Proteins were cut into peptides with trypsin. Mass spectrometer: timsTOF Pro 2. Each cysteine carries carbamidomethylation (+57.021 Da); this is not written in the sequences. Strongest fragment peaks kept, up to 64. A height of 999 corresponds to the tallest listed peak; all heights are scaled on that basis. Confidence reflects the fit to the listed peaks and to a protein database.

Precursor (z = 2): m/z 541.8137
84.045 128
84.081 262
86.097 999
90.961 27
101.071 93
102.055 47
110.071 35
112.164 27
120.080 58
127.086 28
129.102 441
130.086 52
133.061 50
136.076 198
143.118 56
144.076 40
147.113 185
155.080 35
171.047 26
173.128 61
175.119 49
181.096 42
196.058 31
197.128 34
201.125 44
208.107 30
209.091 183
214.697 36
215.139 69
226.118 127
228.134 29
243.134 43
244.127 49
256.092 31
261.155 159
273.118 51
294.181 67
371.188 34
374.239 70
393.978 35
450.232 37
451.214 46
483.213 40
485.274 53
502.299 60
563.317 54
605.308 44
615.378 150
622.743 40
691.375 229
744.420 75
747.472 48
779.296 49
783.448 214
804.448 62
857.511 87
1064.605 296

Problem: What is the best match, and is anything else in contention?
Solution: QPIELQINK
Confidence: 0.99

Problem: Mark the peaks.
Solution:
| m/z | ion |
|---|---|
| 147.113 | y1 |
| 261.155 | y2 |
| 374.239 | y3 |
| 502.299 | y4 |
| 615.378 | y5 |
| 744.420 | y6 |
| 857.511 | y7 |
| 226.118 | b2 |
| 129.102 | y1-H2O |
| 130.086 | y1-NH3 |
| 244.127 | y2-NH3 |
| 485.274 | y4-NH3 |
| 208.107 | b2-H2O |
| 209.091 | b2-NH3 |
| 450.232 | b4-H2O |
| 451.214 | b4-NH3 |
| 563.317 | b5-H2O |
| 691.375 | b6-H2O |
| 101.071 | a1 |
| 215.139 | IE-CO internal |
| 228.134 | IN internal |
| 243.134 | IE internal |
| 84.045 | imm. E-H2O |
| 84.081 | imm. K-NH3 |
| 86.097 | imm. L/I |
| 102.055 | imm. E |